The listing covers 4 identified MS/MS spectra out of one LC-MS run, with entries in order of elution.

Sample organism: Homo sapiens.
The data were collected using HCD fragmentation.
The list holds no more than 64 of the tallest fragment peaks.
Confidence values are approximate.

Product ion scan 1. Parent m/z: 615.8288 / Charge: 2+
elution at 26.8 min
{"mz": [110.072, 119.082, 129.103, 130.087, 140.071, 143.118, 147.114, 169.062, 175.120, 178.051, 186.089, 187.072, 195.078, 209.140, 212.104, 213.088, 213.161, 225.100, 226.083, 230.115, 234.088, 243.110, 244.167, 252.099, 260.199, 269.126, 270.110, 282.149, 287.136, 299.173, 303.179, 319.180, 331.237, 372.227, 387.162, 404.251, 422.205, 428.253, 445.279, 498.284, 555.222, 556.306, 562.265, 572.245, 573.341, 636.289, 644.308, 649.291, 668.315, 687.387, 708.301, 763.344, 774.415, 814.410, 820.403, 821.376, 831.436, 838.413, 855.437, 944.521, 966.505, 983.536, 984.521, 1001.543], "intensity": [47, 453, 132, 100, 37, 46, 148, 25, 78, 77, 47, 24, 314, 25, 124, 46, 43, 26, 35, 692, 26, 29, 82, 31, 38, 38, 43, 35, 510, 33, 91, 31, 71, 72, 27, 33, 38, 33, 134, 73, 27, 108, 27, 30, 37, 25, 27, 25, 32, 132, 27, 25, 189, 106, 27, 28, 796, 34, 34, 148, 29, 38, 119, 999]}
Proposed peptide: TQGLGSNQNALK
Confidence: very high, 99%
Protein match: Calpain-8 (CAPN8, A6NHC0)
Taxon: Homo sapiens
Ion assignments:
129.10,y1-18
130.09,y1-17
147.11,y1
186.09,internal QG
212.10,b2-18
213.09,b2-17
230.12,b2
243.11,internal NQ
260.20,y2
269.13,b3-18
270.11,b3-17
287.14,b3
299.17,internal QGL
331.24,y3
387.16,internal GSNQ
428.25,y4-17
445.28,y4
556.31,y5-17
573.34,y5
687.39,y6
774.42,y7
814.41,y8-17
831.44,y8
944.52,y9
983.54,y10-18
984.52,y10-17
1001.54,y10

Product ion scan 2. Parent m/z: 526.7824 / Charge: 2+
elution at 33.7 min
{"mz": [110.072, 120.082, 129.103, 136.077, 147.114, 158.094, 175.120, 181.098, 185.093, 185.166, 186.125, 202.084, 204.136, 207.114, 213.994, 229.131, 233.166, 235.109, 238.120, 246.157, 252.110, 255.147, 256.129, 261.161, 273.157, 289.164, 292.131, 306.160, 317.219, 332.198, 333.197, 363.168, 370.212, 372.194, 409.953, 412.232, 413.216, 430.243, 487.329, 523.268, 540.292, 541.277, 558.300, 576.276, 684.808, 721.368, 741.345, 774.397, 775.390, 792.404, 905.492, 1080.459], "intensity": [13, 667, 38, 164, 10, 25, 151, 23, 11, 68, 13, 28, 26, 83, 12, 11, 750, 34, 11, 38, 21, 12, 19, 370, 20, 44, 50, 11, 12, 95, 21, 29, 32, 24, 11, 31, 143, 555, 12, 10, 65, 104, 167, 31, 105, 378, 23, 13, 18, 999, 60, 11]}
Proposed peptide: FLAYQPSAR
Confidence: very high, 99%
Protein match: Calpain-8 (CAPN8, A6NHC0)
Taxon: Homo sapiens
Ion assignments:
120.08,F immonium
136.08,Y immonium
158.09,y1-17
175.12,y1
185.09,internal PS
207.11,y4-17^2
229.13,y2-17
233.17,a2
235.11,internal AY
238.12,internal PSA-18
246.16,y2
256.13,internal PSA
261.16,b2
292.13,internal YQ
332.20,b3
363.17,internal AYQ
412.23,y4-18
413.22,y4-17
430.24,y4
540.29,y5-18
541.28,y5-17
558.30,y5
721.37,y6
774.40,y7-18
792.40,y7
905.49,y8

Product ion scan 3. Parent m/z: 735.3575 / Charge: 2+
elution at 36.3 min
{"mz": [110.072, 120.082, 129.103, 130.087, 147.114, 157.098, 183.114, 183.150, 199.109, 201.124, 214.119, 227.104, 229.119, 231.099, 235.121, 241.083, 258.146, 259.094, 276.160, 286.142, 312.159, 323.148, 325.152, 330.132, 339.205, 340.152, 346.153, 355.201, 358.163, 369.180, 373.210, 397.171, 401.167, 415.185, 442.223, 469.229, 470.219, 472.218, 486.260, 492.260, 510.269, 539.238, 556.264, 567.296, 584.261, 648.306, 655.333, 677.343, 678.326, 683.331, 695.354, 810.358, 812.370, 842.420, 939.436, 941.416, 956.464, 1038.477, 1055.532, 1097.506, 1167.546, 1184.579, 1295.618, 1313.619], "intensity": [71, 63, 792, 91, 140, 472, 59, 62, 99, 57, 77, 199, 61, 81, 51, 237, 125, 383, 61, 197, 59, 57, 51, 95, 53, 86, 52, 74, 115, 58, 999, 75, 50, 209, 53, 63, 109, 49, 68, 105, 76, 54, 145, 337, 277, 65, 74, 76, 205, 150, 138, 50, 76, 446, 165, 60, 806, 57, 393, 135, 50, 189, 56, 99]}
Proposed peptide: GVEEVNFQGHPEK
Confidence: very high, 99%
Protein match: Calpain-8 (CAPN8, A6NHC0)
Taxon: Homo sapiens
Ion assignments:
110.07,H immonium
120.08,F immonium
129.10,a2
130.09,y1-17
147.11,y1
157.10,b2
199.11,internal PE-28
201.12,internal VE-28
214.12,internal VN
227.10,internal PE
229.12,internal VE
231.10,internal EE-28
235.12,internal HP
241.08,internal EE-18
258.15,a3
259.09,internal EE
276.16,y2
286.14,b3
323.15,internal QGH
340.15,internal VEE-18
355.20,y3-18
358.16,internal VEE
373.21,y3
397.17,b4-18
415.19,b4
470.22,y8-17^2
492.26,y4-18
510.27,y4
567.30,y5
648.31,y11-18^2
677.34,y6-18
678.33,y6-17
695.35,y6
842.42,y7
939.44,y8-17
956.46,y8
1055.53,y9
1097.51,b10
1167.55,y10-17
1184.58,y10
1295.62,y11-18
1313.62,y11

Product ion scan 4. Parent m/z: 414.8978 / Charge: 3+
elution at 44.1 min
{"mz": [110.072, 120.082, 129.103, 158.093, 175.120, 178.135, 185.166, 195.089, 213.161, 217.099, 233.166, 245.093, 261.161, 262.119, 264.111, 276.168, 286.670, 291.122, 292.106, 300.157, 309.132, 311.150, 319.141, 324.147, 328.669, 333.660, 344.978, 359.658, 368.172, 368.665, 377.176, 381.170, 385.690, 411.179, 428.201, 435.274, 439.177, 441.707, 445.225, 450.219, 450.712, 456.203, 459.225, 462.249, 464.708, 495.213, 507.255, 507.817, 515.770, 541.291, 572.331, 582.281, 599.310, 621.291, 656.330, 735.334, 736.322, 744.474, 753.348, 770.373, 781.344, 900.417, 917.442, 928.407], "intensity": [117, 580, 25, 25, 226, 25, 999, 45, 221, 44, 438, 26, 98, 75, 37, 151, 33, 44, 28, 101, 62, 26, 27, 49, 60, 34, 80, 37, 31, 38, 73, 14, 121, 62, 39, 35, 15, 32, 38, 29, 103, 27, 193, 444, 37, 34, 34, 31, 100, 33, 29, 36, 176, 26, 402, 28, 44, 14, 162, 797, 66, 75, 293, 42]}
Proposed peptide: LVLFNGHWTR
Confidence: very high, 99%
Protein match: Calpain-8 (CAPN8, A6NHC0)
Taxon: Homo sapiens
Ion assignments:
110.07,H immonium
120.08,F immonium
158.09,y1-17
175.12,y1
185.17,a2
195.09,internal GH
213.16,b2
233.17,internal LF-28
261.16,internal LF
262.12,internal FN
276.17,y2
300.16,y4^2
309.13,internal NGH
319.14,internal FNG
324.15,internal HW
328.67,y5^2
377.18,y6-17^2
381.17,internal GHW
385.69,y6^2
445.23,y3-17
450.22,y7-18^2
450.71,y7-17^2
456.20,internal FNGH
459.23,y7^2
462.25,y3
495.21,internal NGHW
507.26,y8-17^2
515.77,y8^2
582.28,y4-17
599.31,y4
656.33,y5
753.35,y6-17
770.37,y6
900.42,y7-17
917.44,y7